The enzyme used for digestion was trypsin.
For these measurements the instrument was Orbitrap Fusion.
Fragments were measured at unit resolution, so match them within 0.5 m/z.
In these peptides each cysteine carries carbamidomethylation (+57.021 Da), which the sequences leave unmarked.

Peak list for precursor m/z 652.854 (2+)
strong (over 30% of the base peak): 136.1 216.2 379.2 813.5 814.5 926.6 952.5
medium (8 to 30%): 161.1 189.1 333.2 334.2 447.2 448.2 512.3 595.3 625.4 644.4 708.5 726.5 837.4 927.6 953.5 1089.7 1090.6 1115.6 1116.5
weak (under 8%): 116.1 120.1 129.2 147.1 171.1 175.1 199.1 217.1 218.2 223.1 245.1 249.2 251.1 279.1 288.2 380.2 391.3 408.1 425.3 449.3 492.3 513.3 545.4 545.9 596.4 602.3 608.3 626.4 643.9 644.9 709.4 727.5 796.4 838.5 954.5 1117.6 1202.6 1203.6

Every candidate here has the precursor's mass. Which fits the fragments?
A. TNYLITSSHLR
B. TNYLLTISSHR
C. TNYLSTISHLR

C; TNYLSTISHLR. b and y ions with a match: 13 for A, 10 for B and 15 for C.

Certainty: 0.99
Assigned peaks:
y1	175.1
y2	288.2
y3	425.3
y4	512.3
y5	625.4
y6	726.5
y7	813.5
y8	926.6
y9	1089.7
y9^2	545.4
y10^2	602.3
b2	216.2
b3	379.2
b4	492.3
y5-NH3	608.3
y6-H2O	708.5
y7-NH3	796.4
b2-NH3	199.1
prec-H2O^2	643.9
immonium Y	136.1
b3 iso1	380.2
y4 iso1	513.3
y6 iso1	727.5
y7 iso1	814.5
y8 iso1	927.6
y9 iso1	1090.6